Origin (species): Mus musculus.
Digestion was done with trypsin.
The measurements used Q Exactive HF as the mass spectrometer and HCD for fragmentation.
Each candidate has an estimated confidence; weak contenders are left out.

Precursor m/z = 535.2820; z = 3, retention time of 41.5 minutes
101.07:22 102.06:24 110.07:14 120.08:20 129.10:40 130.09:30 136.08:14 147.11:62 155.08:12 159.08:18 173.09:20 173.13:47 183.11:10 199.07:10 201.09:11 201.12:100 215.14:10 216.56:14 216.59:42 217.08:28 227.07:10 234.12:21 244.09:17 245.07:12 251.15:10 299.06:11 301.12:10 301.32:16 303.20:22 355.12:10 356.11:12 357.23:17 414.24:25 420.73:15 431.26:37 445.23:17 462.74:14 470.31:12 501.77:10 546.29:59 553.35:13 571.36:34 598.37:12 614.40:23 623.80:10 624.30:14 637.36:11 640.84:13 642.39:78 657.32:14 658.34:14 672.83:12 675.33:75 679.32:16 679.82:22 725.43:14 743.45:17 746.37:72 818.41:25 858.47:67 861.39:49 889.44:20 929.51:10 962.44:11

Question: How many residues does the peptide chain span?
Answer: A total of 15 residues.

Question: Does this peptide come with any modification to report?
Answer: Modifications to report: none.

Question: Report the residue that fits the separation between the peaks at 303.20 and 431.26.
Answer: They sit 128.06 apart, and that matches glutamine (Q) (residue mass 128.06).

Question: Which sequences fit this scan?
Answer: SIRITATDAEDQGVK
P(correct): 0.99

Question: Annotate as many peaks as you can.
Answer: 101.07 is immonium Q | 102.06 is immonium E | 129.10 is y1-H2O+ | 130.09 is y1-NH3+ | 147.11 is y1+ | 155.08 is internal TA-H2O | 173.09 is internal TA | 173.13 is a2+ | 183.11 is b2-H2O+ | 199.07 is internal TD-H2O | 201.09 is internal AE | 201.12 is b2+ | 215.14 is internal IT | 217.08 is internal TD | 244.09 is internal DQ | 301.12 is internal DQG | 303.20 is y3+ | 357.23 is b3+ | 414.24 is y4-NH3+ | 420.73 is b8-H2O++ | 431.26 is y4+ | 470.31 is b4+ | 546.29 is y5+ | 553.35 is b5-H2O+ | 571.36 is b5+ | 614.40 is a6+ | 642.39 is b6+ | 657.32 is y6-H2O+ | 675.33 is y6+ | 725.43 is b7-H2O+ | 743.45 is b7+ | 746.37 is y7+ | 858.47 is b8+ | 861.39 is y8+ | 929.51 is b9+ | 962.44 is y9+

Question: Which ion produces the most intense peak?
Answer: m/z 201.12 is due to b2+, that is, the first 2 residues (SI), charge 1+.

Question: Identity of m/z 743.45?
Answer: m/z 743.45: b7+, the first 7 residues (SIRITAT), charge 1+.

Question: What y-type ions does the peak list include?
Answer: y1, y3, y4, y5, y6, y7, y8 and y9.

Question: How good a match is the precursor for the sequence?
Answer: The theoretical m/z is 535.2810, which gives an error of +1.8 ppm.